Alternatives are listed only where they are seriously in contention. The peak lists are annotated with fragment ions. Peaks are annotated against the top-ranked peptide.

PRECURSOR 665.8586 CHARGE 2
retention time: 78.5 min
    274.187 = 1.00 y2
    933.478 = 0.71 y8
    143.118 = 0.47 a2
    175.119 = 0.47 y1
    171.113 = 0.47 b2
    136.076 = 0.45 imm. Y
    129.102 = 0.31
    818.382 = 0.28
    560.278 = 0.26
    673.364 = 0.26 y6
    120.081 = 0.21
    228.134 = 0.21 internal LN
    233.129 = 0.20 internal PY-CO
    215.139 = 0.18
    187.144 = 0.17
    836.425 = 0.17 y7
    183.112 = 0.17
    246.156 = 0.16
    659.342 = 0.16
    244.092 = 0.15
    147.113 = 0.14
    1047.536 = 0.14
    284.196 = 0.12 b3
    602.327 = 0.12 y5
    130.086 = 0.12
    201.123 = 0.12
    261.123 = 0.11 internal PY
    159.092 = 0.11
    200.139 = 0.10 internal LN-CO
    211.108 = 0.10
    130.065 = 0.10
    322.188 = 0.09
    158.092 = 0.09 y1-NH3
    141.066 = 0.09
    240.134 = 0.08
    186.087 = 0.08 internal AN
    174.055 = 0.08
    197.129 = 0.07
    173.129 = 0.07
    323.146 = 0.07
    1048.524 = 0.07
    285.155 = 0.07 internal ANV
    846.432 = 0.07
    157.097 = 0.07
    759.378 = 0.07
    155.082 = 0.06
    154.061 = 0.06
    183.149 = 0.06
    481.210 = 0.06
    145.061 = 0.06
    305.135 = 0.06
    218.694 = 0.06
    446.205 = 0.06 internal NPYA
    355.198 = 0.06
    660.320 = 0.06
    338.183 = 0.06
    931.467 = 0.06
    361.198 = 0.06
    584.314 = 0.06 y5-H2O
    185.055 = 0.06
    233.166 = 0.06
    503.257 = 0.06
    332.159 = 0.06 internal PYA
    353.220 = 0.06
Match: AVLNPYANVDVR 99%
PTMs: none
Formula: C59H95N17O18
Calculated mass: 1329.7041 Da
Precursor error: -1.1 ppm
Explained intensity: 53%
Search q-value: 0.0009
Organism: Aspergillus fumigatus
Observed mass: 1329.703 Da
Residues whose order the peaks leave open: A1-V2, N8-D10

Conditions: Species sampled: Aspergillus fumigatus CEA10. Cleavage enzyme: trypsin. Measurements were performed with Q Exactive HF as the instrument.